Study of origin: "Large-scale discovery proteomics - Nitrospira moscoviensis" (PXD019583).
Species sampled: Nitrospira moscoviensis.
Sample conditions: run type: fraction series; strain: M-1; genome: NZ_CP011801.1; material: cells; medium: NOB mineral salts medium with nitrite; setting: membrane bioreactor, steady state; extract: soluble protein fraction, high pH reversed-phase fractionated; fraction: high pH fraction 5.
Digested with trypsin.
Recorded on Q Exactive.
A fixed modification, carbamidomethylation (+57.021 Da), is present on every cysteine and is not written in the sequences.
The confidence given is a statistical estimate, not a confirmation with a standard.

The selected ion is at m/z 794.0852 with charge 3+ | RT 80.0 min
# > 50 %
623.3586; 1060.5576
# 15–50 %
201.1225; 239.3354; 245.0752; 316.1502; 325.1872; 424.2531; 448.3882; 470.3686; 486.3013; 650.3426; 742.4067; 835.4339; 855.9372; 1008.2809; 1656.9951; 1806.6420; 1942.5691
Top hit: ISLDELPEPINVPQPDHPTIR [0.90]
Chemical formula: C106H170N28O34; Calculated mass: 2379.2434 Da; Error: -4.1 ppm; Explained intensity: 67%; From protein: Glutamate synthase [NADPH] large chain (gltB, A0A0K2GHL8); Taxon: Nitrospira moscoviensis; Neutral mass: 2379.234 Da
Explained peaks: b2 at 201.1225 | internal-DE at 245.0752 | internal-SLD at 316.1502 | internal-PIN at 325.1872 | internal-PINV at 424.2531 | y4 at 486.3013 | y5 at 623.3586 | y13++ at 742.4067 | y7 at 835.4339 | y9 at 1060.5576